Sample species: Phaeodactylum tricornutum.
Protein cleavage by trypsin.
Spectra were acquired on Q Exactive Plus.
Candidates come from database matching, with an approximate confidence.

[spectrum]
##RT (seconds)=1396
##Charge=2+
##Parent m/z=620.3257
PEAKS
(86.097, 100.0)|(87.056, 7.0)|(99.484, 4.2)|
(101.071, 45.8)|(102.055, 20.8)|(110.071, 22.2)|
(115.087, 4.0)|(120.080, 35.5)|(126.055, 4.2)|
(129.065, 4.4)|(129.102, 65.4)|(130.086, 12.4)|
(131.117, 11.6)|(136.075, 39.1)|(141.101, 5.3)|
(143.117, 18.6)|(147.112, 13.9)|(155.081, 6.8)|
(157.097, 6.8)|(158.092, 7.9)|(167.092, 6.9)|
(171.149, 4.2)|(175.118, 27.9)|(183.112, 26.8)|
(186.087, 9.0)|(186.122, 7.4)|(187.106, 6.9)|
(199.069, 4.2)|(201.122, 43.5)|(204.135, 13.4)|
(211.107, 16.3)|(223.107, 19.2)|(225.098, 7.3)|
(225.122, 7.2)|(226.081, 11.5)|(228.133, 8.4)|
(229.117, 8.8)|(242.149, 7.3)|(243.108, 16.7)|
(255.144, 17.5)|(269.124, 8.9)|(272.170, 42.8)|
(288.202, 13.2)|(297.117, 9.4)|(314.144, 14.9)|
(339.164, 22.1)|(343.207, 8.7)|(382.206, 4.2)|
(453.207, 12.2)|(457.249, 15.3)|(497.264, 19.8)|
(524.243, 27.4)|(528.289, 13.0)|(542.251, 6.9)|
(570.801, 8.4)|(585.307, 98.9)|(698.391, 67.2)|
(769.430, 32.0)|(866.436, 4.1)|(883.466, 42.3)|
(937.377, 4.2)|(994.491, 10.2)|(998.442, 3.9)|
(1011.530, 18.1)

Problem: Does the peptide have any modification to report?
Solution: Negative.

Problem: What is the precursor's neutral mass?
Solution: That works out to 1238.637 Da: (m/z − 1.00728) × 2.

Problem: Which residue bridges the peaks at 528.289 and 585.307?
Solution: The residue matching the gap of 57.018 is glycine (G), residue mass 57.021.

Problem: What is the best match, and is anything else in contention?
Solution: EVQNALGANAPR
Reliability: 99%
Alternatives: none in contention

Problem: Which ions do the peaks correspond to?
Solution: 86.097 [imm. L/I], 87.056 [imm. N], 101.071 [imm. Q], 102.055 [a1], 129.065 [internal GA], 158.092 [y1-17], 175.118 [y1], 186.087 [internal NA], 201.122 [a2], 211.107 [b2-18], 228.133 [internal VQ], 229.117 [b2], 242.149 [internal ALG], 243.108 [internal QN], 255.144 [y2-17], 272.170 [y2], 314.144 [internal QNA], 339.164 [b3-18], 343.207 [y3], 453.207 [b4-18], 457.249 [y4], 524.243 [b5-18], 528.289 [y5], 542.251 [b5], 585.307 [y6], 698.391 [y7], 769.430 [y8], 866.436 [y9-17], 883.466 [y9], 1011.530 [y10]

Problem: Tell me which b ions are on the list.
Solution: b2 and b5.